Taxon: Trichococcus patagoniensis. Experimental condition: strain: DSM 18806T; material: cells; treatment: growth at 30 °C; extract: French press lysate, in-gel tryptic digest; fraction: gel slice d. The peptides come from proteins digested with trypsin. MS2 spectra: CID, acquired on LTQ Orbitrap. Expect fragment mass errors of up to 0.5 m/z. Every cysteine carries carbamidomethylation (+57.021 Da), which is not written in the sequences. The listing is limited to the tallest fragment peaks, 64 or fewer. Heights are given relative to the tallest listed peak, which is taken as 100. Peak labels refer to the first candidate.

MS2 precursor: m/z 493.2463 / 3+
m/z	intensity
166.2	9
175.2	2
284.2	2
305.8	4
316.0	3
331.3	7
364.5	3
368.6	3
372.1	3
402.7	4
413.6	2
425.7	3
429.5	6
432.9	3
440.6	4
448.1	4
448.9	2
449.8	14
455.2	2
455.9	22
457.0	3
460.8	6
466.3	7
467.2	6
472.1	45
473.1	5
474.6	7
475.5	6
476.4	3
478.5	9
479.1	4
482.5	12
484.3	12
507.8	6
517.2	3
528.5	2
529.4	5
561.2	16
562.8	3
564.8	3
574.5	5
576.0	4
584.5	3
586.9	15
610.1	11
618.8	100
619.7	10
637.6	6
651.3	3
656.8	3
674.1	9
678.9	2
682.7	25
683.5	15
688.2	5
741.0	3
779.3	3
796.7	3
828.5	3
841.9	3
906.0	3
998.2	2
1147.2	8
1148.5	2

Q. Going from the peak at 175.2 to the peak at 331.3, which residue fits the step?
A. The observed gap, 156.1, agrees with the residue mass of arginine (R), 156.1.

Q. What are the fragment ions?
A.
- y1, 175.2
- y2, 331.3
- y2++, 166.2
- y8++, 561.2
- y9++, 618.8
- y10++, 682.7
- y10+++, 455.9
- y10-H2O++, 674.1
- y10-H2O+++, 449.8
- y9-H2O++ or y9-NH3++, 610.1

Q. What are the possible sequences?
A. IKDHVM(ox)EYDRR
How sure: confident

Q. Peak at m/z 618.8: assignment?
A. m/z: 618.8 | Ion: y9++ | Description: the last 9 residues (DHVMEYDRR), charge 2+

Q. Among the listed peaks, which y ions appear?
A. y1, y2, y8, y9 and y10.

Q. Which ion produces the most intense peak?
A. The ion y9++ gives the peak at m/z 618.8; it corresponds to the last 9 residues (DHVMEYDRR), charge 2+.